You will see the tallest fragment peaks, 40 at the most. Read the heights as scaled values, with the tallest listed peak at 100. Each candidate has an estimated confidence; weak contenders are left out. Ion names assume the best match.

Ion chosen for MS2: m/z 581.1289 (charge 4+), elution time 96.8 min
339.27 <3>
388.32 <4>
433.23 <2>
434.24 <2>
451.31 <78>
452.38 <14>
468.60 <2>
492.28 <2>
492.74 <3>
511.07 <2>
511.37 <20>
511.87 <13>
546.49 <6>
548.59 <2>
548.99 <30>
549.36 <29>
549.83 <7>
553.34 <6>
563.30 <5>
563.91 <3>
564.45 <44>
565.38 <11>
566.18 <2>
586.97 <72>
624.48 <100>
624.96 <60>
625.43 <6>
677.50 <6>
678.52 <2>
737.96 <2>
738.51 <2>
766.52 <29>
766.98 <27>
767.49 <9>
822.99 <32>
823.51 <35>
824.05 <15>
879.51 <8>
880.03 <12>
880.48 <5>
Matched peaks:
339.27 → y3^2
434.24 → y1-NH3
451.31 → y1
452.38 → y1+i
546.49 → y2-H2O
564.45 → y2
565.38 → y2+i
677.50 → y3
678.52 → y3+i
766.52 → b13^2
822.99 → b14^2
880.03 → b15^2
Best hit: [TMTpro]-SLPARPPAPVLAGLLLK[TMTpro]
Conf.: 90%
Elemental formula: C97[13C]14H191N23[15N]4O25 | Theoretical neutral mass: 2320.4856 Da | Explained intensity: 34% | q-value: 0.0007 | Neutral mass: 2320.486 Da | Residues whose order the peaks leave open: S1-G13

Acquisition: The biological source of the sample is Streptomyces formicae. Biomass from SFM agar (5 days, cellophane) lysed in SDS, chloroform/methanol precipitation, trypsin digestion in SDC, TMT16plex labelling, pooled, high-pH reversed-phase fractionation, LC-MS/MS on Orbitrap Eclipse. Proteins were cut into peptides with trypsin. Run on Orbitrap Eclipse, fragmented with CID. Fragment m/z values are accurate only to about 0.5.